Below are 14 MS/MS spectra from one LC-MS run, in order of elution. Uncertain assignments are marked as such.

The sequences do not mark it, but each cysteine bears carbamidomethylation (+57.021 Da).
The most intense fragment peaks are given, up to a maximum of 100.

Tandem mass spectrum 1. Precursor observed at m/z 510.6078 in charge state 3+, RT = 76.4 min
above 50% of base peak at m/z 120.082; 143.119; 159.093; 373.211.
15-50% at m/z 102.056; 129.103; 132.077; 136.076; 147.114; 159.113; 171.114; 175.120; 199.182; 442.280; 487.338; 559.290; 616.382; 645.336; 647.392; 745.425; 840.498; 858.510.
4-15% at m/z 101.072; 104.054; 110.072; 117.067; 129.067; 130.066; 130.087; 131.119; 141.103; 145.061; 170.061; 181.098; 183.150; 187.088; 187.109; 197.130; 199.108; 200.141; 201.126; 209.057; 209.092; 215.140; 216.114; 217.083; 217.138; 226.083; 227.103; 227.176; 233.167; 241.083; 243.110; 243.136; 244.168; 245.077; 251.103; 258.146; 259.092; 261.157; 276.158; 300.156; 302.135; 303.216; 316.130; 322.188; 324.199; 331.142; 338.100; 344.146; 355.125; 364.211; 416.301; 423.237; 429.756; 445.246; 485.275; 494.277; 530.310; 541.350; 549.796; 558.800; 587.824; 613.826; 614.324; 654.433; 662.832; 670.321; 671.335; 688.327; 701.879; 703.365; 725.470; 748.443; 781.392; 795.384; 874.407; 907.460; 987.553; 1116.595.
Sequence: GLNQEEIEEALKR via the M+1 peak (very high, 99%)
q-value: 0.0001; From protein: Peroxisomal membrane protein PEX14 (PEX14, A0A1D8PSW1); Precursor neutral mass: 1528.802 Da (M+1 peak)
Matched peaks: 101.072 is immonium Q, 102.056 is immonium E, 143.119 is a2, 171.114 is b2, 175.120 is y1, 200.141 is y3-NH3 2+, 303.216 is y2, 364.211 is y6-H2O 2+, 373.211 is y6 2+, 416.301 is y3, 429.756 is y7 2+, 485.275 is y8-H2O 2+, 487.338 is y4, 494.277 is y8 2+, 549.796 is y9-H2O 2+, 558.800 is y9 2+, 613.826 is y10-H2O 2+, 614.324 is y10-NH3 2+, 616.382 is y5, 671.335 is y11-NH3 2+, 745.425 is y6, 840.498 is y7-H2O, 858.510 is y7, 987.553 is y8, 1116.595 is y9

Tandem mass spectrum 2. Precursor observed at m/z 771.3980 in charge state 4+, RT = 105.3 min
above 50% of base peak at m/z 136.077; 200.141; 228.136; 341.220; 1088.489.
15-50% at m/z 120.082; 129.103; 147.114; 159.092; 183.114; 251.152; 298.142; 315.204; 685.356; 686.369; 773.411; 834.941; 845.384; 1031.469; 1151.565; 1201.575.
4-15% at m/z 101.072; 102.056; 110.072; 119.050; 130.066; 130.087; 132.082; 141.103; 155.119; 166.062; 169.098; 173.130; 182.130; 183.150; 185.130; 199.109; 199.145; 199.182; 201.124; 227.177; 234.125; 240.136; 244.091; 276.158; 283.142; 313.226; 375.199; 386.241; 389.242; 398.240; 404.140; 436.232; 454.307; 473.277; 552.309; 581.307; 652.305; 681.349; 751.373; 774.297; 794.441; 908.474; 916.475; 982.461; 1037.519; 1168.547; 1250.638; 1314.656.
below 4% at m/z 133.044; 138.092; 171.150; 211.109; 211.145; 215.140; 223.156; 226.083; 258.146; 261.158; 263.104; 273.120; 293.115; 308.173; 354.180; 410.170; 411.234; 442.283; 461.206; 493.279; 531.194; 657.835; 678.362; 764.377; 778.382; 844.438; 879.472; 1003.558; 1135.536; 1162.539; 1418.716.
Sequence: LHGGATDVKPGQPLPAEYVNENLEYLEK via the M+1 peak (very high, 99%)
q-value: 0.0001; From protein: Mis12p (MIS12, A0A1D8PRL4); Precursor neutral mass: 3081.563 Da (M+1 peak)
Matched peaks: 101.072 is immonium Q, 102.056 is immonium E, 110.072 is immonium H, 129.103 is y1-H2O, 130.087 is y1-NH3, 136.077 is immonium Y, 147.114 is y1, 223.156 is a2, 251.152 is b2, 258.146 is y2-H2O, 276.158 is y2, 283.142 is int PGQ, 298.142 is int PAE, 308.173 is b3, 389.242 is y3, 411.234 is int KPGQ, 436.232 is b5, 461.206 is int PAEY, 493.279 is int PGQPL, 552.309 is y4, 581.307 is b12 2+, 652.305 is b7, 681.349 is y5, 686.369 is b14 2+, 751.373 is b8, 794.441 is y6, 834.941 is b17 2+, 879.472 is b9, 908.474 is y7, 916.475 is b18 2+, 1037.519 is y8, 1151.565 is y9, 1250.638 is y10

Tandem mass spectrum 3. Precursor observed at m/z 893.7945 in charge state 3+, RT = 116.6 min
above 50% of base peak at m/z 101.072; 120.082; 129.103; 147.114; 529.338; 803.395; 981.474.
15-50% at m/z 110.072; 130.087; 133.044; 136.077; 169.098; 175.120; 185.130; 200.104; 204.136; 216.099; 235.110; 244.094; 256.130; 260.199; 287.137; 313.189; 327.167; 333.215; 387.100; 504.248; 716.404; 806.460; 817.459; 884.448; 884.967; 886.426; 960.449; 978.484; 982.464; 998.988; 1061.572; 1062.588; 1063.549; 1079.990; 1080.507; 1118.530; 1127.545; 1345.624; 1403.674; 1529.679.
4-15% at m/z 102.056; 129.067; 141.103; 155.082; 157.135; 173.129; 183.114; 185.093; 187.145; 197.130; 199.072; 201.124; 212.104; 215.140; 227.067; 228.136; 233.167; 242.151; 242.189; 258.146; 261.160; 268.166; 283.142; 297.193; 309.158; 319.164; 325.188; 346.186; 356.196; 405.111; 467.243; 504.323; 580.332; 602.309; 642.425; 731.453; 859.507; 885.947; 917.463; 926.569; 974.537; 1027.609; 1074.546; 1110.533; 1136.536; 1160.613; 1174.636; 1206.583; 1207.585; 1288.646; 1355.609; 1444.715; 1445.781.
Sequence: LAQIQQYLDPASRDEYANGLLDGK via the M+1 peak (low, 45%); or LAQIQQ[Deamidated]YLDPASRDEYANGLLDGK (very low, 20%); or LAQIQ[Deamidated]QYLDPASRDEYANGLLDGK (very low, 20%)
The 1 Da shift has two readings: isotope or deamidation.
From protein: Regulator of cytoskeleton and endocytosis RVS161 (RVS161, Q5AFE4); Precursor neutral mass: 2678.362 Da (M+1 peak)
Matched peaks (top candidate): 101.072 is immonium Q, 102.056 is immonium E, 129.103 is y1-H2O, 130.087 is y1-NH3, 136.077 is immonium Y, 147.114 is y1, 157.135 is a2, 185.130 is b2, 204.136 is y2, 313.189 is b3, 319.164 is y3, 467.243 is y9-NH3 2+, 716.404 is y7, 803.395 is y15 2+, 917.463 is y17 2+, 998.988 is y18 2+, 1118.530 is y20-NH3 2+

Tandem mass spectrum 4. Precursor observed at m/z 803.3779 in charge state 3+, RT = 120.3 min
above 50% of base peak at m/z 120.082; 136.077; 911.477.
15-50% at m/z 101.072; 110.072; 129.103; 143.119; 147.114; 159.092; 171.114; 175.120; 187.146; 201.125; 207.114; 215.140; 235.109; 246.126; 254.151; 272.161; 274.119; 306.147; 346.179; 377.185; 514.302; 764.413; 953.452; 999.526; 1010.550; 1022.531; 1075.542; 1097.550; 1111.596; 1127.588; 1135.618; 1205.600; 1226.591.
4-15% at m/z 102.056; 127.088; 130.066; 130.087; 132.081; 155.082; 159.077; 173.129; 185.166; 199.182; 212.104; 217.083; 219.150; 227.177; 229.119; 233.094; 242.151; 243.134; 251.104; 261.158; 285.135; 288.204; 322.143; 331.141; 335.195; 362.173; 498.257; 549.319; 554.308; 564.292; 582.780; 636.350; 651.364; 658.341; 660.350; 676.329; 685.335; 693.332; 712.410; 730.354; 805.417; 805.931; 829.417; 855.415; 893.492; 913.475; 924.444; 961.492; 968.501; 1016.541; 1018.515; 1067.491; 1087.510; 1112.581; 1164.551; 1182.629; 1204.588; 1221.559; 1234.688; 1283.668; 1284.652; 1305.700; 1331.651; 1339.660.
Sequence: VFDVTQ[Deamidated]GGAFYGPGGPYENFAGR via the M+1 peak (low, 45%); or VFDVTQGGAFYGPGGPYENFAGR via the M+2 peak (low, 40%)
The 1 Da shift has two readings: isotope or deamidation.
From protein: Dap1p (DAP1, Q5A6R5); Precursor neutral mass: 2407.112 Da (M+1 peak)
Matched peaks (top candidate): 102.056 is immonium E, 120.082 is immonium F, 136.077 is immonium Y, 175.120 is y1, 219.150 is a2, 362.173 is b3, 564.292 is y5, 582.780 is y11 2+, 693.332 is y6, 730.354 is b7-H2O, 953.452 is y8, 1067.491 is y10, 1164.551 is y11, 1221.559 is y12

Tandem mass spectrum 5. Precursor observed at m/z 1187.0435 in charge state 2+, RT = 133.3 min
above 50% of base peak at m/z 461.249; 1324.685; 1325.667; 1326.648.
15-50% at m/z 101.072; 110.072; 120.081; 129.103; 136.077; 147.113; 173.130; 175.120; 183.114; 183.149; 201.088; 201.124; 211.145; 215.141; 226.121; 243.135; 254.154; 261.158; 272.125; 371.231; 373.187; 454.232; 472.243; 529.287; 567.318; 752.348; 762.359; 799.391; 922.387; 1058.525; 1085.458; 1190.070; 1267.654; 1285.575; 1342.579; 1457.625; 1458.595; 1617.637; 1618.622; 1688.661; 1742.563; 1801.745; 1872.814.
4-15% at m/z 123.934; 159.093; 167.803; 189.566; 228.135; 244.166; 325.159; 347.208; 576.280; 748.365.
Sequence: VSIAEALACN[Deamidated]GSIYCWDNATR via the M+1 peak (high, 90%)
From protein: ATP-binding cassette transporter (SNQ2, A0A1D8PQ95); Precursor neutral mass: 2372.072 Da (M+1 peak)
Matched peaks: 136.077 is immonium Y, 159.093 is immonium W, 175.120 is y1, 272.125 is int AEA, 347.208 is y3, 371.231 is b4, 461.249 is y4, 576.280 is y5, 762.359 is y6, 922.387 is y7, 1085.458 is y8, 1285.575 is y10, 1342.579 is y11, 1457.625 is y12, 1617.637 is y13, 1688.661 is y14, 1801.745 is y15, 1872.814 is y16

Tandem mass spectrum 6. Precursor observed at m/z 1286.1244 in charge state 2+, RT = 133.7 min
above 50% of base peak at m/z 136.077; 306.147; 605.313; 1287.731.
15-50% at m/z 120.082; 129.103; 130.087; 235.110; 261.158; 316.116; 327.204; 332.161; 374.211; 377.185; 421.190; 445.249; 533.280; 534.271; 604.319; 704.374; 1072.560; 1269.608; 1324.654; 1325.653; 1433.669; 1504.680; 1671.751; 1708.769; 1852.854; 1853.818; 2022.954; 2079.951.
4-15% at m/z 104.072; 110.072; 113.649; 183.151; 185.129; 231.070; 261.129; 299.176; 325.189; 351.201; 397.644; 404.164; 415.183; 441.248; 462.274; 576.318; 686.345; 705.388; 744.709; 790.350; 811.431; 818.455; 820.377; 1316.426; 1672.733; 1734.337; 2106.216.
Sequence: AAYALGGLGSGFADNEEELVALCNK via the M+2 peak (very high, 99%)
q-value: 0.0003; From protein: Pyrimidine-specific carbamoyl phosphate synthase-aspartate carbamoyl transferase (URA2, A0A1D8PTD1); Precursor neutral mass: 2570.234 Da (M+2 peak)
Matched peaks: 120.082 is immonium F, 129.103 is y1-H2O, 130.087 is y1-NH3, 136.077 is immonium Y, 185.129 is int AL, 235.110 is int AY, 261.158 is y2, 299.176 is int ALGG, 306.147 is b3, 377.185 is b4, 404.164 is y3-NH3, 421.190 is y3, 534.271 is y4, 576.318 is a7, 604.319 is b7, 605.313 is y5, 704.374 is y6, 1433.669 is y12, 1852.854 is y17, 2022.954 is y19, 2079.951 is y20

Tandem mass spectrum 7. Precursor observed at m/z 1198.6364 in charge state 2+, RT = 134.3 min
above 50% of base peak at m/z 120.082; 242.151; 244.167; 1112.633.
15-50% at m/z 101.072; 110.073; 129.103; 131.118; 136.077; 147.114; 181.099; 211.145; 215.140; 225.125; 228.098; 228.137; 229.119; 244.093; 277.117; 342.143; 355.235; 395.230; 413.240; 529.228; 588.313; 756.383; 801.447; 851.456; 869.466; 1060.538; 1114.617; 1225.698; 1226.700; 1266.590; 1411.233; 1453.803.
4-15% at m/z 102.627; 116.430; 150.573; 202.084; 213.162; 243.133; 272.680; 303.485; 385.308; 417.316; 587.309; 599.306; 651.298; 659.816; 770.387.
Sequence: LQLEDQNTEVLPTLTIDDIPK via the M+1 peak (low, 60%); or LQLEDQN[Deamidated]TEVLPTLTIDDIPK (very low, 30%); or LQLEDQ[Deamidated]NTEVLPTLTIDDIPK (very low, 5%)
The 1 Da shift has two readings: isotope or deamidation.
From protein: Presequence protease, mitochondrial (CYM1, Q5A301); Precursor neutral mass: 2395.258 Da (M+1 peak)
Matched peaks (top candidate): 101.072 is immonium Q, 129.103 is y1-H2O, 147.114 is y1, 225.125 is b2-NH3, 242.151 is b2, 244.167 is y2, 355.235 is b3, 413.240 is int PTLT, 587.309 is y5, 588.313 is y5 isotope, 599.306 is b5, 801.447 is y7, 1112.633 is y10, 1225.698 is y11, 1226.700 is y11 isotope, 1453.803 is y13

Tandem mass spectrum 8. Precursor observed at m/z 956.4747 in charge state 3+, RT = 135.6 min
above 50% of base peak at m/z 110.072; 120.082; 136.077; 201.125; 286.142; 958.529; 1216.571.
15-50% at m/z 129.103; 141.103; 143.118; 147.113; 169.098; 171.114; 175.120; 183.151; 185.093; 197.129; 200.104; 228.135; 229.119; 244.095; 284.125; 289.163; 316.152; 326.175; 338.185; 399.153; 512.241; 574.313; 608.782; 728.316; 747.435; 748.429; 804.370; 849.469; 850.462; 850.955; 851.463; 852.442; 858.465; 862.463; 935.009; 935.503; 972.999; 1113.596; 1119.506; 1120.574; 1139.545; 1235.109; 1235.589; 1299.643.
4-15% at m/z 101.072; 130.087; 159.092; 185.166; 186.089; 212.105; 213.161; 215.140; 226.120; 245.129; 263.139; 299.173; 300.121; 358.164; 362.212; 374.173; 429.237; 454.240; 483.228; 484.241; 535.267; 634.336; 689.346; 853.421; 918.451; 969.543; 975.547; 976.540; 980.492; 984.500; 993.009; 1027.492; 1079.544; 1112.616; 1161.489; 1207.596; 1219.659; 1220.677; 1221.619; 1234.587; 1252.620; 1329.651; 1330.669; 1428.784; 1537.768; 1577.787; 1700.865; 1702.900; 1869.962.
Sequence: GLDIPNVSHVINYDLPSDIDDYVHR via the M+1 peak (moderate, 75%); or GLDIPNVSHVIN[Deamidated]YDLPSDIDDYVHR (very low, 5%); or GLDIPN[Deamidated]VSHVINYDLPSDIDDYVHR (very low, 5%)
The 1 Da shift has two readings: isotope or deamidation.
From protein: ATP-dependent RNA helicase DED1 (DED1, Q5A4E2); Precursor neutral mass: 2866.402 Da (M+1 peak)
Matched peaks (top candidate): 110.072 is immonium H, 136.077 is immonium Y, 143.118 is a2, 171.114 is b2, 175.120 is y1, 286.142 is b3, 300.121 is int PSD, 316.152 is int SDI, 326.175 is int DIP, 535.267 is int PNVSH, 574.313 is y4, 608.782 is y10 2+, 634.336 is int PNVSHV, 689.346 is y5, 804.370 is y6, 1027.492 is y17-NH3 2+, 1119.506 is y9, 1216.571 is y10, 1234.587 is y21 2+, 1329.651 is y11, 1537.768 is b14

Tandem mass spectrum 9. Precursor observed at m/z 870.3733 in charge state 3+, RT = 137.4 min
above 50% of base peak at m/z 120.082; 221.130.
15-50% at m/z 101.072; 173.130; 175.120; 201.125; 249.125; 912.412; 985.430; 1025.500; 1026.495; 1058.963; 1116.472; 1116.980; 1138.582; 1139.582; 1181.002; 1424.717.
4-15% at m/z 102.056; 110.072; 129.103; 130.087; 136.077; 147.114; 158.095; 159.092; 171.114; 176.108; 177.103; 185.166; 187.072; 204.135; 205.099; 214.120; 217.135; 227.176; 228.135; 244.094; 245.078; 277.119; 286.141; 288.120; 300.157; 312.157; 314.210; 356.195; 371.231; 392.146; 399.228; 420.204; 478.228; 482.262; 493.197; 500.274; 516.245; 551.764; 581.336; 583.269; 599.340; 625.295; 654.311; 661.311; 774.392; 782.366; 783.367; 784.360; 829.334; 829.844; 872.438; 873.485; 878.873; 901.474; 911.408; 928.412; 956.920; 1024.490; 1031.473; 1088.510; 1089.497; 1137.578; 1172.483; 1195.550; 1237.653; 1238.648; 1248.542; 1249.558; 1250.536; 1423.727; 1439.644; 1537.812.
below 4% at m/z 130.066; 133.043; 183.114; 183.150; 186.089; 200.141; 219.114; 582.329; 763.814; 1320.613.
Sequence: not identified
Precursor neutral mass: 2608.098 Da

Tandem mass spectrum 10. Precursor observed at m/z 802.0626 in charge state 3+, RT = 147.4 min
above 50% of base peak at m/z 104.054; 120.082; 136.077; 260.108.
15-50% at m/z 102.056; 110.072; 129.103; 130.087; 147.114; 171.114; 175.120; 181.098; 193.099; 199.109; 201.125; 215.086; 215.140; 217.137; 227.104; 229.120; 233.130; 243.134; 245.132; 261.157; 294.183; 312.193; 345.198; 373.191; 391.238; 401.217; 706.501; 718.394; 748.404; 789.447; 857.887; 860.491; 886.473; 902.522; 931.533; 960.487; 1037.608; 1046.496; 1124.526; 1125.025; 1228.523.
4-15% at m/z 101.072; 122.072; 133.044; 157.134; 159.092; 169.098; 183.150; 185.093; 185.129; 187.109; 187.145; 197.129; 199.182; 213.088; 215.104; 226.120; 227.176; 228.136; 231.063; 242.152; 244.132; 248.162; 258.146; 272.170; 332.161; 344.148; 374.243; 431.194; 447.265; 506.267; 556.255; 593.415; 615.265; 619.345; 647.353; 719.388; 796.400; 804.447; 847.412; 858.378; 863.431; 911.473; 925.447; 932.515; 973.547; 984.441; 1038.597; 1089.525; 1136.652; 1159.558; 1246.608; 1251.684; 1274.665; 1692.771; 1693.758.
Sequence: GYDSQKGEFTDMIAAGIIDPFK via the M+1 peak (high, 90%)
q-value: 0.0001; From protein: Heat shock protein 60, mitochondrial (HSP60, O74261); Precursor neutral mass: 2403.166 Da (M+1 peak)
Matched peaks: 101.072 is immonium Q, 102.056 is immonium E, 104.054 is immonium M, 120.082 is immonium F, 129.103 is y1-H2O, 130.087 is y1-NH3, 136.077 is immonium Y, 147.114 is y1, 193.099 is a2, 242.152 is int AGI, 294.183 is y2, 391.238 is y3, 401.217 is int SQKG, 506.267 is y4, 619.345 is y5, 789.447 is y7, 860.491 is y8, 931.533 is y9, 1046.496 is b20-H2O 2+, 1228.523 is b11

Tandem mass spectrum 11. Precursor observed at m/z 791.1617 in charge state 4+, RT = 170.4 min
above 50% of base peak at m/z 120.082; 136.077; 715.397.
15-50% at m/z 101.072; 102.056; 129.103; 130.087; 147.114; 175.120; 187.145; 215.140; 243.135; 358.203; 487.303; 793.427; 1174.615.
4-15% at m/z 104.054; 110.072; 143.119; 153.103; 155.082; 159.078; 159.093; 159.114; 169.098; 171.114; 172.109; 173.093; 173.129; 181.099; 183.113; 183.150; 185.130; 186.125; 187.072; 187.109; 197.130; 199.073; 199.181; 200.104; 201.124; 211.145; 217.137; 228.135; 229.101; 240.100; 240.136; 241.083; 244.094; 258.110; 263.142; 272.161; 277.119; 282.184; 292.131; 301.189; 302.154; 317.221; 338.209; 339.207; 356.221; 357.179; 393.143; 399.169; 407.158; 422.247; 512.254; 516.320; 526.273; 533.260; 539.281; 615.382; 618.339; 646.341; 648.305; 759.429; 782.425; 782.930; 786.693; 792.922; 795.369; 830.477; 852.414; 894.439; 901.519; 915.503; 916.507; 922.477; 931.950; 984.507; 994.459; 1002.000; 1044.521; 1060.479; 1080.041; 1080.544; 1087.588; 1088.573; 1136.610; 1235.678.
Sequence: ELLMGIFEAGFEKPSPIQEESIPMALAGR via the M+1 peak (high, 90%)
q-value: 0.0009; From protein: ATP-dependent RNA helicase DHH1 (DHH1, Q5AAW3); Precursor neutral mass: 3160.618 Da (M+1 peak)
Matched peaks: 101.072 is immonium Q, 102.056 is a1, 104.054 is immonium M, 120.082 is immonium F, 175.120 is y1, 215.140 is a2, 240.100 is int EAG-H2O, 243.135 is b2, 258.110 is int EAG, 302.154 is int LMG, 338.209 is b3-H2O, 339.207 is int PIQ, 356.221 is b3, 358.203 is y7 2+, 487.303 is y5, 526.273 is b5-H2O, 618.339 is y6, 715.397 is y7

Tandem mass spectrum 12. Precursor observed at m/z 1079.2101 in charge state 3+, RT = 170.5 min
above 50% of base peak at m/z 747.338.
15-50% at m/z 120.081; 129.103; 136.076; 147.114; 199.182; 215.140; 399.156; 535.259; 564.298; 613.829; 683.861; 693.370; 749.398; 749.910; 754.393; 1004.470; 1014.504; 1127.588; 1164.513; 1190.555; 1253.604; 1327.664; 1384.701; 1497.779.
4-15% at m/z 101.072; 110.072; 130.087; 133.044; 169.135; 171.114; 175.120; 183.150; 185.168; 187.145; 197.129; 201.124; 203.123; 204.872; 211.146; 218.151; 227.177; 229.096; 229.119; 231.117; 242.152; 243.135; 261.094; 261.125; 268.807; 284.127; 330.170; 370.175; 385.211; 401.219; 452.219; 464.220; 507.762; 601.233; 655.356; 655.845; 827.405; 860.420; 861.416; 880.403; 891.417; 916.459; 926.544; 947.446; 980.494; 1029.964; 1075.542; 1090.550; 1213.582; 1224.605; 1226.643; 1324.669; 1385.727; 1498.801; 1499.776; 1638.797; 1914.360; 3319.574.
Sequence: RPASNIDPYLVTGIMVETICGSIPDADMAK via the M+1 peak (very high, 99%)
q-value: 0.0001; From protein: Glutamine synthetase (GLN1, A0A1D8PSY1); Precursor neutral mass: 3234.608 Da (M+1 peak)
Matched peaks: 129.103 is y1-H2O, 130.087 is y1-NH3, 133.044 is immonium C(cam), 136.076 is immonium Y, 147.114 is y1, 171.114 is int GI, 183.150 is int IP-CO, 187.145 is int TI-CO, 197.129 is int TI-H2O, 201.124 is y2-NH3, 203.123 is int MV-CO, 211.146 is int IP, 215.140 is int TI, 218.151 is y2, 229.119 is int ID, 231.117 is int MV, 261.125 is int PY, 284.127 is int PDA, 370.175 is int PASN, 399.156 is int PDAD, 464.220 is y4, 507.762 is b9 2+, 535.259 is y5, 564.298 is b10 2+, 601.233 is int PDADMA, 613.829 is b11 2+, 655.356 is b12-H2O 2+, 655.845 is b12-NH3 2+, 683.861 is b13-H2O 2+, 747.338 is y7, 749.398 is b14 2+, 754.393 is b7, 860.420 is y8, 861.416 is y8 isotope, 947.446 is y9, 1004.470 is y10, 1014.504 is b9, 1127.588 is b10, 1164.513 is y11, 1226.643 is b11, 1384.701 is b13, 1497.779 is b14

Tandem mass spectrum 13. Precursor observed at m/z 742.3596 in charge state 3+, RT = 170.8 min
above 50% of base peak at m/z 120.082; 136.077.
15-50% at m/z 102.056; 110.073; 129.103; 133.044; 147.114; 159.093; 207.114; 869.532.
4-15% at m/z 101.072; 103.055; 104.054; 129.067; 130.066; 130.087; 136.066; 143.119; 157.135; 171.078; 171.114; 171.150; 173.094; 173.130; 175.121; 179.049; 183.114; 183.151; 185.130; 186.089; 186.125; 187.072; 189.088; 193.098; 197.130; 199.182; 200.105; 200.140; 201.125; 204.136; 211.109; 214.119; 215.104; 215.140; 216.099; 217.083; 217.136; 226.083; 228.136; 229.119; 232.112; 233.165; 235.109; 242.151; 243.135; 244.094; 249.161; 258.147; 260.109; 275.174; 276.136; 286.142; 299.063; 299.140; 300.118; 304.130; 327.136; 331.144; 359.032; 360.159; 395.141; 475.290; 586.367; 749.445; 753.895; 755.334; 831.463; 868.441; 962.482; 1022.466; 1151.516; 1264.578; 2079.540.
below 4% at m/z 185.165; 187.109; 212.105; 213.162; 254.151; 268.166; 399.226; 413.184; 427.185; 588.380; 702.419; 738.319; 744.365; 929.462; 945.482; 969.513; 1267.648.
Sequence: YYNVTNPFDFMENISLAGK via the M+2 peak (very high, 98%)
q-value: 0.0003; From protein: Rnr22p (RNR22, A0A1D8PI17); Precursor neutral mass: 2224.057 Da (M+2 peak)
Matched peaks: 102.056 is immonium E, 104.054 is immonium M, 120.082 is immonium F, 129.103 is y1-H2O, 130.087 is y1-NH3, 136.077 is immonium Y, 147.114 is y1, 186.125 is y2-H2O, 187.109 is y2-NH3, 204.136 is y2, 242.151 is int LAG, 258.147 is y3-NH3, 275.174 is y3, 299.140 is a2, 327.136 is b2, 360.159 is int PFD, 413.184 is a3, 475.290 is y5, 588.380 is y6, 702.419 is y7, 738.319 is b6-NH3, 755.334 is b6, 831.463 is y8, 945.482 is y9-NH3

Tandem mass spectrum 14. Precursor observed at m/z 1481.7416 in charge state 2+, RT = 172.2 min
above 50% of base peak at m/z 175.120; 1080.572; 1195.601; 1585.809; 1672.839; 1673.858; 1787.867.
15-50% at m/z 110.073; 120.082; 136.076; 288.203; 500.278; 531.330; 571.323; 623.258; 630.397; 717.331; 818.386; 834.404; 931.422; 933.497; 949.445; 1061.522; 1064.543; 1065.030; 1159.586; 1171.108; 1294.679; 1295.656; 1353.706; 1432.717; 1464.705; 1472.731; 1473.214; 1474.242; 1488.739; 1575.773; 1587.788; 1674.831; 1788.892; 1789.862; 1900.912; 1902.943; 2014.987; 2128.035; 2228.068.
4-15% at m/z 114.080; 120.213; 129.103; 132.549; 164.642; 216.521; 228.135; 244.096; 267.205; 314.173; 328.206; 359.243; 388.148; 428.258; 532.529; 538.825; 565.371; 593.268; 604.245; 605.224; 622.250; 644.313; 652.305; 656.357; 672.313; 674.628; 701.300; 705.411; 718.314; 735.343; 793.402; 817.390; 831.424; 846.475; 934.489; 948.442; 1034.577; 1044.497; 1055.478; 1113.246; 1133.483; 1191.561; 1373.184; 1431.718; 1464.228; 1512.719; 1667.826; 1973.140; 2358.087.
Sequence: TDGNSFLVNLIDSPGHVDFSSEVTAALR via the M+1 peak (very high, 99%)
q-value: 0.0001; From protein: Elongation factor 2 (EFT2, Q5A0M4); Precursor neutral mass: 2961.469 Da (M+1 peak)
Matched peaks: 110.073 is immonium H, 120.082 is immonium F, 175.120 is y1, 228.135 is int NL, 288.203 is y2, 359.243 is y3, 388.148 is b4, 531.330 is y5, 604.245 is b6-H2O, 605.224 is b6-NH3, 622.250 is b6, 623.258 is b6 isotope, 630.397 is y6, 717.331 is b7-H2O, 718.314 is b7-NH3, 735.343 is b7, 793.402 is y15 2+, 817.390 is b8-NH3, 818.386 is b8-NH3 isotope, 834.404 is b8, 846.475 is y8, 931.422 is b9-NH3, 933.497 is y9, 948.442 is b9, 949.445 is b9 isotope, 1044.497 is b10-NH3, 1061.522 is b10, 1064.543 is y20 2+, 1080.572 is y10, 1195.601 is y11, 1294.679 is y12, 1373.184 is y26 2+, 1431.718 is y13, 1432.717 is y13 isotope, 1472.731 is parent-NH3 2+, 1488.739 is y14, 1512.719 is b15-H2O, 1585.809 is y15, 1667.826 is b16, 1672.839 is y16, 1787.867 is y17, 1900.912 is y18, 2128.035 is y20

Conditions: The sample was prepared from Candida albicans. The sample: material: isolated mitochondria; extract: FASP trypsin digest. Proteins were subjected to digestion with trypsin. For these measurements the instrument was LTQ Orbitrap Elite and fragmentation was done by HCD.